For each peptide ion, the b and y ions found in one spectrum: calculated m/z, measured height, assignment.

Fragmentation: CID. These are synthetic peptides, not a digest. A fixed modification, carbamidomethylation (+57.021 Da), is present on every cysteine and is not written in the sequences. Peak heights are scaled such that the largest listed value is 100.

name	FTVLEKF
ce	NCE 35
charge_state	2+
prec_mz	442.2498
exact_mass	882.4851
Product m/z    Height         annotation
============================================
166.09         13             y1
249.12         56             b2
294.18         7              y2
318.19         4              y5²⁺
348.19         4              b3
359.71         4              b6²⁺
423.22         16             y3
461.28         5              b4
536.31         44             y4
590.32         9              b5
635.38         100            y5
718.41         15             b6
736.42         9              y6

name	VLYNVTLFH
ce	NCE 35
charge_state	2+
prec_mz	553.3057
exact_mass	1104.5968
Product m/z    Height         annotation
============================================
213.16         21             b2
303.15         7              y2
376.22         6              b3
416.23         14             y3
447.23         21             y7²⁺
490.27         7              b4
503.77         6              y8²⁺
517.28         55             y4
589.33         18             b5
616.35         13             y5
690.38         5              b6
730.39         25             y6
803.47         2              b7
893.45         100            y7
950.53         2              b8
1006.54        3              y8

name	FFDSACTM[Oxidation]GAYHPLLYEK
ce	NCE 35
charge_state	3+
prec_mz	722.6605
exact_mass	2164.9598
Product m/z    Height         annotation
============================================
295.14         6              b2
410.17         5              b3
439.22         1              y3
497.20         3              b4
531.78         1              y8²⁺
567.30         3              y9²⁺
568.24         4              b5
595.81         2              y10²⁺
669.33         4              y11²⁺
702.77         1              b12²⁺
762.44         4              y6
799.87         23             y13²⁺
835.39         14             y14²⁺
878.91         23             y15²⁺
899.50         2              y7
936.42         100            y16²⁺
1009.95        8              y17²⁺

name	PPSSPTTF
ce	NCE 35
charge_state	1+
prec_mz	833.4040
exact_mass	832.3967
Product m/z    Height         annotation
============================================
267.13         11             y2
282.14         29             b3
368.18         3              y3
369.18         84             b4
465.23         70             y4
466.23         10             b5
552.27         33             y5
567.28         31             b6
639.30         4              y6
668.33         63             b7
736.35         100            y7